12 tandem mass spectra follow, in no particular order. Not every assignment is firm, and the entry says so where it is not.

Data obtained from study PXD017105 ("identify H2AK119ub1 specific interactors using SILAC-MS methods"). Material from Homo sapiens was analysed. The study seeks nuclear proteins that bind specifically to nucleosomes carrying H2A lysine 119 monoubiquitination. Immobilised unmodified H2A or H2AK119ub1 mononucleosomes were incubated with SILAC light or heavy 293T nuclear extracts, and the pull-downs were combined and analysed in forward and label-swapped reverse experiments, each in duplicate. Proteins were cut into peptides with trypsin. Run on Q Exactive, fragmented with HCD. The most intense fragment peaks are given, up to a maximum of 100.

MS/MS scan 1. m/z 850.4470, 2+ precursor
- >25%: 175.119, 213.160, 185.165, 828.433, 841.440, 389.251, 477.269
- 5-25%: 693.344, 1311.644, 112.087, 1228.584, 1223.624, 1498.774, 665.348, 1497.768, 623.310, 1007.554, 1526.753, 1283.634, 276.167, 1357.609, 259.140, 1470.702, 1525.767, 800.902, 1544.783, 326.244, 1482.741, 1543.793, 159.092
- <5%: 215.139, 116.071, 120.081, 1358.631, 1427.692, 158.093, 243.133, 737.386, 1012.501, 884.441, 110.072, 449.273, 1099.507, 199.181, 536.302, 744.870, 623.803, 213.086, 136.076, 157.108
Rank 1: VLLESEQFLTELTR plus a sodium ion in place of a proton (+21.982 Da), site not determined (90%)
Fragment ions:
175.119 y1+
276.167 y2+
389.251 y3+
1007.554 y8+
1223.624 y10+
800.902 y13++
213.160 b2+
326.244 b3+
477.269 b4+
693.344 b6+
1311.644 b11+
1525.767 b13+
157.108 y1-H2O+
158.093 y1-NH3+
259.140 y2-NH3+
1357.609 y11-NH3+
1470.702 y12-NH3+
185.165 a2+
449.273 a4+
665.348 a6+
841.440 prec-H2O++
215.139 internal LT
243.133 internal EL
112.087 imm. R-NH3
120.081 imm. F

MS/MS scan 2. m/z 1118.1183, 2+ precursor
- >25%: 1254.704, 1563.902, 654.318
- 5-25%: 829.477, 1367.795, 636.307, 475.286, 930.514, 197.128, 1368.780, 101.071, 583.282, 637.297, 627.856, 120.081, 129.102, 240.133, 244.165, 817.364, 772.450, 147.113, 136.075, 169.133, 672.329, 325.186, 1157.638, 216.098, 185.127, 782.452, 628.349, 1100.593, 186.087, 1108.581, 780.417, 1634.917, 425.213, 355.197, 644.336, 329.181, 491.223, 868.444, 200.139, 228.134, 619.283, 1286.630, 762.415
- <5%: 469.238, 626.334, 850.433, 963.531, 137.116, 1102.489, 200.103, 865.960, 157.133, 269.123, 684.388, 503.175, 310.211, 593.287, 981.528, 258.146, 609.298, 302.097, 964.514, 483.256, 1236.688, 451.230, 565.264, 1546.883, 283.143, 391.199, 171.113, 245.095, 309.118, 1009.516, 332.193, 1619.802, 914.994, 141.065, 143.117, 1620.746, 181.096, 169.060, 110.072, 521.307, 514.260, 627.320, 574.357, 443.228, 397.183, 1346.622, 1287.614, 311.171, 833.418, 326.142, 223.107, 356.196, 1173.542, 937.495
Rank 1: GSLGQGTAPVLPGK(ac)TGPTVTQVK (90%)
Fragment ions:
147.113 y1+
475.286 y4+
574.357 y5+
772.450 y7+
829.477 y8+
930.514 y9+
1157.638 y11+
1254.704 y12+
627.856 y12++
1367.795 y13+
684.388 y13++
1563.902 y15+
782.452 y15++
1634.917 y16+
258.146 b3+
443.228 b5+
672.329 b8+
868.444 b10+
981.528 b11+
129.102 y1-H2O+
1236.688 y12-H2O+
1546.883 y15-NH3+
240.133 b3-H2O+
425.213 b5-H2O+
583.282 b7-H2O+
654.318 b8-H2O+
850.433 b10-H2O+
963.531 b11-H2O+
964.514 b11-NH3+
644.336 a8+
169.133 internal PV-CO
171.113 internal LG
186.087 internal GQ
197.128 internal PV
200.139 internal GK(ac)-CO
228.134 internal GK(ac)
310.211 internal PVL
311.171 internal GK(ac)T-H2O
325.186 internal PGK(ac)
329.181 internal GK(ac)T
355.197 internal GPTV
483.256 internal PGK(ac)TG
101.071 imm. Q
143.117 imm. K(ac)

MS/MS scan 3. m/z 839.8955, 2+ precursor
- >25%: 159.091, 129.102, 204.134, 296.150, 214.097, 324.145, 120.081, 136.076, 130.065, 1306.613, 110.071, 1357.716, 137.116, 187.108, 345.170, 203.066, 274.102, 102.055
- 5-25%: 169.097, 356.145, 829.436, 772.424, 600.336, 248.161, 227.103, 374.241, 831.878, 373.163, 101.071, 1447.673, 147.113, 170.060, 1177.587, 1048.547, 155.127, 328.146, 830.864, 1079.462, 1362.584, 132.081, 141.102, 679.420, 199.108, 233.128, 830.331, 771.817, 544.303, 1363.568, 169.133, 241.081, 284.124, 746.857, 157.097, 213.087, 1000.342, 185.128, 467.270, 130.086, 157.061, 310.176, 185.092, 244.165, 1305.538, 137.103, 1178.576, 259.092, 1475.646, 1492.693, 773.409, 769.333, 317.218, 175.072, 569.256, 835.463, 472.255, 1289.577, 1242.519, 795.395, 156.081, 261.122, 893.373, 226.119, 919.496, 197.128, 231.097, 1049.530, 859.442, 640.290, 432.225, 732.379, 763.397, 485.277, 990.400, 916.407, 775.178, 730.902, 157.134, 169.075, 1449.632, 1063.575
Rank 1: unidentified

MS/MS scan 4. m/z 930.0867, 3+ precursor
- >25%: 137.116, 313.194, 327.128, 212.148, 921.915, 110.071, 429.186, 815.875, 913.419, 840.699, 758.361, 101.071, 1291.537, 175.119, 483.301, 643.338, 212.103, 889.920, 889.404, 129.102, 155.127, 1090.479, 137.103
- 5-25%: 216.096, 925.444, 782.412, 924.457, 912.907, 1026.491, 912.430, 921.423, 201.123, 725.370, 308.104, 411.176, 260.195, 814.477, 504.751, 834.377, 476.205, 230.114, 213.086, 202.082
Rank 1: QYHPVVEATQNTESNSNMDC(cam)GLTGK(+8) (90%)
Fragment ions:
155.127 y1+
212.148 y2+
313.194 y3+
483.301 y5+
643.338 y6+
758.361 y7+
889.404 y8+
1090.479 y10+
1291.537 y12+
429.186 b3+
924.457 b8+
137.116 y1-H2O+
411.176 b3-H2O+
504.751 b9-NH3++
101.071 a1+
202.082 internal SN
212.103 internal TQ-H2O
216.096 internal NT
230.114 internal TQ
110.071 imm. H

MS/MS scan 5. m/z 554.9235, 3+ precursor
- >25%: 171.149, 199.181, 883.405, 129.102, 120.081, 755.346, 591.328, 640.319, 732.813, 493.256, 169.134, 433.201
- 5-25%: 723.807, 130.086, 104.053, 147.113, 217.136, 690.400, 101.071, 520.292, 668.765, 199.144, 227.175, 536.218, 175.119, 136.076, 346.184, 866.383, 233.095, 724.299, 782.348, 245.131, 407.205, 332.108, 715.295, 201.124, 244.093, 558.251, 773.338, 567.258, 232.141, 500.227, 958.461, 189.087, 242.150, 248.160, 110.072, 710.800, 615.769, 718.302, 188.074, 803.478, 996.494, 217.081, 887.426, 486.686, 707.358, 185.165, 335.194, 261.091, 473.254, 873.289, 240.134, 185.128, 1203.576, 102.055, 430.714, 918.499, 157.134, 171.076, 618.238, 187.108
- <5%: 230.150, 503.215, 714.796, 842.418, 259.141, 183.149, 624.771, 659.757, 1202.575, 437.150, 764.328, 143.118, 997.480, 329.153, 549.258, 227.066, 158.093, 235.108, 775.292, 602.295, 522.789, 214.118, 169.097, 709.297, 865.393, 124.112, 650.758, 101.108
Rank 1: VVSEDFLQDVSASTK, carrying a calcium ion in place of two protons (+37.947 Da) at an undetermined site (90%)
Fragment ions:
147.113 y1+
248.160 y2+
335.194 y3+
493.256 y5+
567.258 y10++
624.771 y11++
732.813 y13++
782.348 y14++
199.144 b2+
129.102 y1-H2O+
130.086 y1-NH3+
230.150 y2-H2O+
558.251 y10-H2O++
615.769 y11-H2O++
723.807 y13-H2O++
724.299 y13-NH3++
773.338 y14-H2O++
171.149 a2+
332.108 internal SED
101.071 imm. Q
101.108 imm. K
102.055 imm. E
120.081 imm. F

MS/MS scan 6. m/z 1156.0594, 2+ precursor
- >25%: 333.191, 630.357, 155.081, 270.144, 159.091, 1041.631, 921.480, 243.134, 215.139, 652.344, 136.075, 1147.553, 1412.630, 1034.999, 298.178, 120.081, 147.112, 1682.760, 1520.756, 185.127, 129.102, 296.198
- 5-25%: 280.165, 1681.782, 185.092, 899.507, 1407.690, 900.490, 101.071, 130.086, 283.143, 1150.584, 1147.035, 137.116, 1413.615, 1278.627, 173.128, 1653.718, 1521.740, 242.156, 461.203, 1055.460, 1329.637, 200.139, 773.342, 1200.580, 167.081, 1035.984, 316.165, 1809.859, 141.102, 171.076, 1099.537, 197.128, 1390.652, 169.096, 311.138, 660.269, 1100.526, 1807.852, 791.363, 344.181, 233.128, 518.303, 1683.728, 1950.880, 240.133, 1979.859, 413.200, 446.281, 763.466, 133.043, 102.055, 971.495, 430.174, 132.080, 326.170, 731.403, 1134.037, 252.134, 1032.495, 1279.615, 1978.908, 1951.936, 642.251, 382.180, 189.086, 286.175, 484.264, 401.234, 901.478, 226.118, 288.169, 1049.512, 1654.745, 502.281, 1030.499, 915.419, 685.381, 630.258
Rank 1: IETSC(cam)SLLEQTQPATPSLWK with a sodium ion in place of a proton (+21.982 Da) (unlocalised) (90%)
Fragment ions:
147.112 y1+
333.191 y2+
446.281 y3+
630.357 y5+
731.403 y6+
899.507 y8+
1407.690 y12+
1520.756 y13+
1034.999 y18++
1099.537 y19++
243.134 b2+
344.181 b3+
791.363 b7+
1055.460 b9+
1412.630 b12+
1681.782 b15+
1978.908 b18+
129.102 y1-H2O+
130.086 y1-NH3+
316.165 y2-NH3+
1390.652 y12-NH3+
326.170 b3-H2O+
413.200 b4-H2O+
660.269 b6-H2O+
773.342 b7-H2O+
215.139 a2+
1147.553 prec-NH3++
252.134 internal PAT-H2O
270.144 internal PAT
280.165 internal PSL-H2O
298.178 internal PSL
101.071 imm. Q
102.055 imm. E
133.043 imm. C(cam)
159.091 imm. W

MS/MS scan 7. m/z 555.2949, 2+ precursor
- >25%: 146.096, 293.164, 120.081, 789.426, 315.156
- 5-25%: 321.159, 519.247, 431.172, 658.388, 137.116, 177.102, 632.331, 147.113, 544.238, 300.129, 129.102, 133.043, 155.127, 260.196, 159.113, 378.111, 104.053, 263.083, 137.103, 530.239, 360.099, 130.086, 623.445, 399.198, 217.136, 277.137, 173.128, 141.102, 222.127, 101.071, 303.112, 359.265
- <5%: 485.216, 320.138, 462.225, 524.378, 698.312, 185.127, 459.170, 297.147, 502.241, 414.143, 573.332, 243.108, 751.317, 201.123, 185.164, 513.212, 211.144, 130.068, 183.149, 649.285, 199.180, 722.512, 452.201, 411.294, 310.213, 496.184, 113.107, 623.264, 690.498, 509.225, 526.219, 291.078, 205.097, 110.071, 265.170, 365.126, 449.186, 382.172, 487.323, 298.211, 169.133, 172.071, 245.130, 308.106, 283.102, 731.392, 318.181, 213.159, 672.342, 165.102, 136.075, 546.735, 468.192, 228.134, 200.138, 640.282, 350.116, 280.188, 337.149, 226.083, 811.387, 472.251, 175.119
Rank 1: (+26)-FFMGNQVLK (85%) / something else (15%)
Fragment ions:
147.113 y1+
260.196 y2+
359.265 y3+
487.323 y4+
658.388 y6+
789.426 y7+
321.159 b2+
452.201 b3+
509.225 b4+
623.264 b5+
751.317 b6+
129.102 y1-H2O+
130.086 y1-NH3+
146.096 a1+
293.164 a2+
172.071 internal GN
185.164 internal VL-CO
200.138 internal QV-CO
213.159 internal VL
228.134 internal QV
243.108 internal NQ
300.129 internal GNQ
303.112 internal MGN
399.198 internal GNQV
431.172 internal MGNQ
101.071 imm. Q
104.053 imm. M
120.081 imm. F

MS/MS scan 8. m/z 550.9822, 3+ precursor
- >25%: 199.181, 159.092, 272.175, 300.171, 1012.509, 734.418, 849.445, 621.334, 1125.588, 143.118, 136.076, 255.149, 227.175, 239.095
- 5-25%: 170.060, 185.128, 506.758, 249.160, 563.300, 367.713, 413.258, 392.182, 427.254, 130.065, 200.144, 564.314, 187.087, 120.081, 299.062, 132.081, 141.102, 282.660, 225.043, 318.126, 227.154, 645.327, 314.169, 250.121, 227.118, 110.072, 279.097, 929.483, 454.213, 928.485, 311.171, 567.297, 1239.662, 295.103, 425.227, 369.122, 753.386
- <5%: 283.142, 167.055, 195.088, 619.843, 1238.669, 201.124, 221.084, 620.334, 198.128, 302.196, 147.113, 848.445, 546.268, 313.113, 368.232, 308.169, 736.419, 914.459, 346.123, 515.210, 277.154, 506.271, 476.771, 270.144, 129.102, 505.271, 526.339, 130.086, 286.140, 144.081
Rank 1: LLWLLYDLGHLER(+10) (99%)
Fragment ions:
185.128 y1+
314.169 y2+
427.254 y3+
564.314 y4+
282.660 y4++
621.334 y5+
311.171 y5++
734.418 y6+
367.713 y6++
849.445 y7+
425.227 y7++
1012.509 y8+
506.758 y8++
1125.588 y9+
563.300 y9++
1238.669 y10+
619.843 y10++
227.175 b2+
413.258 b3+
526.339 b4+
199.181 a2+
195.088 internal GH
249.160 internal LY-CO
272.175 internal LW-CO
277.154 internal LY
279.097 internal YD
286.140 internal DLG
300.171 internal LW
308.169 internal LGH
392.182 internal LYD
110.072 imm. H
136.076 imm. Y
159.092 imm. W

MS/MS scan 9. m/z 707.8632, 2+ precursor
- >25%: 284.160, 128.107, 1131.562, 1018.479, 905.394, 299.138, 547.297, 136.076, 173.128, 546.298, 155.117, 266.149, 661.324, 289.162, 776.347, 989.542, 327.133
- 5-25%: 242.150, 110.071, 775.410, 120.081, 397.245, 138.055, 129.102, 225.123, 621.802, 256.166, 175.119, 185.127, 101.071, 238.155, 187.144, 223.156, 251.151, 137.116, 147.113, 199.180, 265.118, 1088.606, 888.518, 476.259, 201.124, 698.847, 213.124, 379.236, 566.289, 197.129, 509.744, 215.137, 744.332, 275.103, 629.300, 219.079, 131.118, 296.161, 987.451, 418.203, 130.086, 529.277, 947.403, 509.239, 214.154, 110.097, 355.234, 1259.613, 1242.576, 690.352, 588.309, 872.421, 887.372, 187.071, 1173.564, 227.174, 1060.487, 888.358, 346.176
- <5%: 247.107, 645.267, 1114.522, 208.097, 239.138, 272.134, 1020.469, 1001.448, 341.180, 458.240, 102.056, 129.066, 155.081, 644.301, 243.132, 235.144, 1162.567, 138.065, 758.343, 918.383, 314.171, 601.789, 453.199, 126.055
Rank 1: no confident match

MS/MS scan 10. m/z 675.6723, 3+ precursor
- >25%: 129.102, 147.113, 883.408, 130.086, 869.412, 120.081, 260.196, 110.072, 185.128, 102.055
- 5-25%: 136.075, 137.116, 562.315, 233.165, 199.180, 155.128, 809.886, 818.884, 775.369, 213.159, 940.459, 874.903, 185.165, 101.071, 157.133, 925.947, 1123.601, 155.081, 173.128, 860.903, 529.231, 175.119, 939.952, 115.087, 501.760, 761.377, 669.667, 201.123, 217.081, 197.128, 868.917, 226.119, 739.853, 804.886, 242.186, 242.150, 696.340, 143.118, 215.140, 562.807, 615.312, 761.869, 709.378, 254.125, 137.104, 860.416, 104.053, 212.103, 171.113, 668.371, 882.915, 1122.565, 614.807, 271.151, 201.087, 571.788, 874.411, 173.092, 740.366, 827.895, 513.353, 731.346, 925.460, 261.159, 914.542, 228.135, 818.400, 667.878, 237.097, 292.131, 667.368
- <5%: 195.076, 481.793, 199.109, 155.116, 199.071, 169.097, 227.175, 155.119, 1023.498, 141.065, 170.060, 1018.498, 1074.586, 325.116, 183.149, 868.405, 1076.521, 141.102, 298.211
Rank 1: NREELGFRPEYSASQ(deam)LK (99%)
Fragment ions:
147.113 y1+
260.196 y2+
1023.498 y9+
271.151 b2+
529.231 b4+
501.760 b8++
614.807 b10++
696.340 b11++
739.853 b12++
775.369 b13++
818.884 b14++
883.408 b15++
939.952 b16++
129.102 y1-H2O+
130.086 y1-NH3+
242.186 y2-H2O+
869.412 y15-NH3++
254.125 b2-NH3+
731.346 b12-NH3++
809.886 b14-H2O++
874.411 b15-H2O++
874.903 b15-NH3++
669.667 prec-H2O+++
143.118 internal LG-CO
171.113 internal LG
199.071 internal SQ(deam)-H2O
217.081 internal SQ(deam)
102.055 imm. E
120.081 imm. F
136.075 imm. Y
615.312 b10++ isotope
940.459 b16++ isotope

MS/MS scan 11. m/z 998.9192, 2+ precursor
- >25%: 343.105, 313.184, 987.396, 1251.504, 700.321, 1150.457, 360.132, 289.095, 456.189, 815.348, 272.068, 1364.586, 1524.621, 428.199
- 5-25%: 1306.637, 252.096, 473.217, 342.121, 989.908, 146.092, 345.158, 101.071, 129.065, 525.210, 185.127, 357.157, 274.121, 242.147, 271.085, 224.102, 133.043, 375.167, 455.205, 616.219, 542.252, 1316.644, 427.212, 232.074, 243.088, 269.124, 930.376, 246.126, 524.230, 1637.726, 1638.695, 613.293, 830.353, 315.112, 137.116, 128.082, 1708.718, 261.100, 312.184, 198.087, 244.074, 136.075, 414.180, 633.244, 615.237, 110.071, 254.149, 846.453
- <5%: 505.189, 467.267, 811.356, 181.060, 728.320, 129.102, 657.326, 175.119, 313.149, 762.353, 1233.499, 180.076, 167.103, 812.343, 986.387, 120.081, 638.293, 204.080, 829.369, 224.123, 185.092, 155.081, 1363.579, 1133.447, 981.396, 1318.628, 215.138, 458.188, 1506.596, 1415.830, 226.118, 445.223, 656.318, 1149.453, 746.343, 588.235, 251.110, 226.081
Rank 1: QC(cam)ALC(cam)LTYGDDSANDAGR(+10) (99%)
Fragment ions:
185.127 y1+
242.147 y2+
313.184 y3+
542.252 y5+
613.293 y6+
700.321 y7+
815.348 y8+
930.376 y9+
987.396 y10+
1150.457 y11+
1251.504 y12+
1364.586 y13+
1524.621 y14+
289.095 b2+
360.132 b3+
473.217 b4+
633.244 b5+
1233.499 y12-H2O+
1506.596 y14-H2O+
271.085 b2-H2O+
272.068 b2-NH3+
342.121 b3-H2O+
343.105 b3-NH3+
455.205 b4-H2O+
456.189 b4-NH3+
615.237 b5-H2O+
616.219 b5-NH3+
728.320 b6-H2O+
829.369 b7-H2O+
830.353 b7-NH3+
101.071 a1+
261.100 a2+
445.223 a4+
989.908 prec-H2O++
129.065 internal AG
204.080 internal C(cam)A-CO
215.138 internal LT
232.074 internal C(cam)A
246.126 internal LC(cam)-CO
274.121 internal LC(cam)
345.158 internal C(cam)AL
357.157 internal C(cam)LT-H2O
375.167 internal C(cam)LT
505.189 internal C(cam)ALC(cam)
133.043 imm. C(cam)
136.075 imm. Y

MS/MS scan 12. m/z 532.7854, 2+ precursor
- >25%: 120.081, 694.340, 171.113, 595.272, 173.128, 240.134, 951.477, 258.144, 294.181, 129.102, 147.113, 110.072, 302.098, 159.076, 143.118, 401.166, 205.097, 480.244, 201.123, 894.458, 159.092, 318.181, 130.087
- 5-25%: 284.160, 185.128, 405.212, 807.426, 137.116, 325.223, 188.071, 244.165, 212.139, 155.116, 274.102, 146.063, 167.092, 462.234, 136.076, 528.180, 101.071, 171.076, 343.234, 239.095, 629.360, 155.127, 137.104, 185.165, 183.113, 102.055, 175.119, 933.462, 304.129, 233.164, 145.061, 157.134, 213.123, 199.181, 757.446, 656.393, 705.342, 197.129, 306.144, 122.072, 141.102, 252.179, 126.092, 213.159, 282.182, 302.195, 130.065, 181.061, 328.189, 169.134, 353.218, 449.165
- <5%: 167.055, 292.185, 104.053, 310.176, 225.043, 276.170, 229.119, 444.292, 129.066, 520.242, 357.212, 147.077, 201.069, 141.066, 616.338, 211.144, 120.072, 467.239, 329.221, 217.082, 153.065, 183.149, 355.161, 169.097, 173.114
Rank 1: LGSLVDE(cam)FK (75%) / something else (25%)
Fragment ions:
147.113 y1+
294.181 y2+
480.244 y3+
595.272 y4+
694.340 y5+
807.426 y6+
894.458 y7+
951.477 y8+
171.113 b2+
258.144 b3+
129.102 y1-H2O+
130.087 y1-NH3+
276.170 y2-H2O+
462.234 y3-H2O+
933.462 y8-H2O+
467.239 y8-H2O++
240.134 b3-H2O+
353.218 b4-H2O+
143.118 a2+
145.061 internal GS
173.128 internal SL-CO
183.113 internal SL-H2O
185.165 internal LV-CO
201.123 internal SL
213.159 internal LV
274.102 internal DE(cam)-CO
302.098 internal DE(cam)
357.212 internal GSLV
401.166 internal VDE(cam)
449.165 internal DE(cam)F
120.081 imm. F